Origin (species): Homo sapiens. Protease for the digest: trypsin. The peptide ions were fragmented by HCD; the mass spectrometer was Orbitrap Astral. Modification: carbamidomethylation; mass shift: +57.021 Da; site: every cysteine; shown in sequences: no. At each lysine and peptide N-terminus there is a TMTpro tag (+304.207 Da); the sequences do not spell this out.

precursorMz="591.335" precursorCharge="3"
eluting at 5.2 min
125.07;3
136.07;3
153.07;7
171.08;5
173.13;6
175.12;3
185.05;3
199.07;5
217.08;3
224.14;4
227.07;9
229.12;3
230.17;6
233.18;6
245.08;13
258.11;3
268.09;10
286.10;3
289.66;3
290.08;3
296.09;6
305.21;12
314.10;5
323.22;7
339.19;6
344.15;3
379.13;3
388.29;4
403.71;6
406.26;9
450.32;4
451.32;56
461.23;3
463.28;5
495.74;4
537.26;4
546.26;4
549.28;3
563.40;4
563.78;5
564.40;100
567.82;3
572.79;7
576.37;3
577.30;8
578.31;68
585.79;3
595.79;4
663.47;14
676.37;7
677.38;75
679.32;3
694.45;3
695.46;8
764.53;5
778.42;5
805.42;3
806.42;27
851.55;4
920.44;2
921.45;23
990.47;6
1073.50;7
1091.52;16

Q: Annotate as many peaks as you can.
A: 451.32 y1 +K; 564.40 y2 +L; 663.47 y3 +V; 764.53 y4 +T; 851.55 y5 +S; 406.26 b1 +T; 463.28 b2 +G; 578.31 b3 +D; 677.38 b4 +V; 806.42 b5 +E; 921.45 b6 +D; 990.47 b7-H2O; 1091.52 b8-H2O; 778.42 a5; 217.08 internal ED-CO; 227.07 internal ED-H2O; 229.12 internal VE; 245.08 internal ED; 344.15 internal DVE; 305.21 tag ion

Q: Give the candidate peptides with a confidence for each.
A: TGDVEDSTVLK
Est. probability: 0.99
Also possible: none